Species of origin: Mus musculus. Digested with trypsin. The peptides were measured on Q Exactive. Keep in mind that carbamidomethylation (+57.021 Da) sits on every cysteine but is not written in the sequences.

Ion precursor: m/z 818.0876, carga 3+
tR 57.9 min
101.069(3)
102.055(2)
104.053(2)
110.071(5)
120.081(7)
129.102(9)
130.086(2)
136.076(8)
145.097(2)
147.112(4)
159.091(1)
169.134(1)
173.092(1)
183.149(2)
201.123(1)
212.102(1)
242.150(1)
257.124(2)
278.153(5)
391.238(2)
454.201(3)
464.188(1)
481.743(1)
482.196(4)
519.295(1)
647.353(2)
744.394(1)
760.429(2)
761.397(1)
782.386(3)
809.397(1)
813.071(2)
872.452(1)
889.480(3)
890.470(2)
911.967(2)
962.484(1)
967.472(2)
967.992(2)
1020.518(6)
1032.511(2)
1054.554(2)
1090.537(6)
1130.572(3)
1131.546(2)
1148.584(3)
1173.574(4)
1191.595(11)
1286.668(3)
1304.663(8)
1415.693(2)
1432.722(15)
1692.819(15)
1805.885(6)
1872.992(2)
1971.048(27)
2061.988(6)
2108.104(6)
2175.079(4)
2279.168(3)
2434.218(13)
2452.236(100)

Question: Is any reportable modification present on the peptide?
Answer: No.

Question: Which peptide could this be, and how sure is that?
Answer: TAGDHPGRAVQTLQMELQQIMK
Confidence: very high

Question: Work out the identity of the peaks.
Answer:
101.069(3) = immonium Q
102.055(2) = immonium E
104.053(2) = immonium M
110.071(5) = immonium H
120.081(7) = ?
129.102(9) = y(1)-H2O
130.086(2) = y(1)-NH3
136.076(8) = ?
145.097(2) = a(2)
147.112(4) = y(1)
159.091(1) = ?
169.134(1) = ?
173.092(1) = b(2)
183.149(2) = ?
201.123(1) = ?
212.102(1) = b(3)-H2O
242.150(1) = int(LQ)
257.124(2) = int(QQ)
278.153(5) = y(2)
391.238(2) = y(3)
454.201(3) = a(5)
464.188(1) = b(5)-H2O
481.743(1) = b(10)++
482.196(4) = b(5)
519.295(1) = y(4)
647.353(2) = y(5)
744.394(1) = ?
760.429(2) = y(6)
761.397(1) = ?
782.386(3) = b(15)++
809.397(1) = ?
813.071(2) = ?
872.452(1) = y(7)-NH3
889.480(3) = y(7)
890.470(2) = ?
911.967(2) = ?
962.484(1) = b(10)
967.472(2) = b(18)++
967.992(2) = ?
1020.518(6) = y(8)
1032.511(2) = ?
1054.554(2) = y(18)++
1090.537(6) = b(11)
1130.572(3) = y(9)-H2O
1131.546(2) = y(9)-NH3
1148.584(3) = y(9)
1173.574(4) = b(12)-H2O
1191.595(11) = b(12)
1286.668(3) = b(13)-H2O
1304.663(8) = b(13)
1415.693(2) = b(14)-NH3
1432.722(15) = b(14)
1692.819(15) = b(16)
1805.885(6) = b(17)
1872.992(2) = ?
1971.048(27) = y(17)
2061.988(6) = b(19)
2108.104(6) = y(18)
2175.079(4) = b(20)
2279.168(3) = ?
2434.218(13) = ?
2452.236(100) = precursor

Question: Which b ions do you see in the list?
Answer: b2, b5, b10, b11, b12, b13, b14, b15, b16, b17, b18, b19 and b20.

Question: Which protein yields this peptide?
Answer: Glutamine--fructose-6-phosphate aminotransferase [isomerizing] 1 (Gfpt1, P47856), residues 313 to 334.